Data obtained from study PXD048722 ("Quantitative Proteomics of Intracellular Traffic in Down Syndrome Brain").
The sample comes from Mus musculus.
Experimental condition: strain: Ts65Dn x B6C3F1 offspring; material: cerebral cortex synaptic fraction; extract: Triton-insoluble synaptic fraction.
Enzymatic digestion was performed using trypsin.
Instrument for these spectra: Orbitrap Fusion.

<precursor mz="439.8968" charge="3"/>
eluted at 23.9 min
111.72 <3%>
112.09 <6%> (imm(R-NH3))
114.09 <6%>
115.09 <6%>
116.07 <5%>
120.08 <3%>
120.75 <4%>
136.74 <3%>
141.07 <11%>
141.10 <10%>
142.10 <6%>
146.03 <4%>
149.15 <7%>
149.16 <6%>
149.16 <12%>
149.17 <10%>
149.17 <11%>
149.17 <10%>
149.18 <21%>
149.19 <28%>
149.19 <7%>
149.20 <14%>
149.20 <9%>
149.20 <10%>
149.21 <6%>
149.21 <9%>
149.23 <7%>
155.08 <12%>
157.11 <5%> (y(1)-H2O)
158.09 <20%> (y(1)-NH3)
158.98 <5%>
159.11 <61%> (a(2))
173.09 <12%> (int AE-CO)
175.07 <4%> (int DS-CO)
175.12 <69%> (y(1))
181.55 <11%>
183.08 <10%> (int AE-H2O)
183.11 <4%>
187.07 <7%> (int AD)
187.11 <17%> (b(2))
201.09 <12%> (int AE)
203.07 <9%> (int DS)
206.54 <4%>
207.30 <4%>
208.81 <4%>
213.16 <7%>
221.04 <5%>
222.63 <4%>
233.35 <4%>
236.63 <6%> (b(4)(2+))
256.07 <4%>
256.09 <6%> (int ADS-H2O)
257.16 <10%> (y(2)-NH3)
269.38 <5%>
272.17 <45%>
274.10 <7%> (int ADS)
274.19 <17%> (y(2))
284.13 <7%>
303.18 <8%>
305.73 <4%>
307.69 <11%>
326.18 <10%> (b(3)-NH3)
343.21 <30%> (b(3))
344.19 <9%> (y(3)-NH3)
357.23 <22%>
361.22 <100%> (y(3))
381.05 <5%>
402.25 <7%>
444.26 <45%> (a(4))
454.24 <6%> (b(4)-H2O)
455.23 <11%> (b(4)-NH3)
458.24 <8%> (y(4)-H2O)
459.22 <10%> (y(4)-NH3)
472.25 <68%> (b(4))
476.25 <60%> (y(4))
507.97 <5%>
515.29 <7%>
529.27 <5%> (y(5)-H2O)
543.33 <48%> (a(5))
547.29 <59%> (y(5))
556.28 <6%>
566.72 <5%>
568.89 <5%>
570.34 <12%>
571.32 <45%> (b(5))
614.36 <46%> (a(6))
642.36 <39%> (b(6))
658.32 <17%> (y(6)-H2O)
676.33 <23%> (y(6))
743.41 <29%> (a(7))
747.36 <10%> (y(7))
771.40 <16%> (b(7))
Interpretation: SVREVAEADSVR
Confidence: secure, 99%
Mods: none; Chemical formula: C53H92N18O21; Calculated mass: 1316.6684 Da; Mass error: +0.1 ppm; Intensity explained: 69%; Bonds covered: 10 of 11; Residues whose order the peaks leave open: S1-V2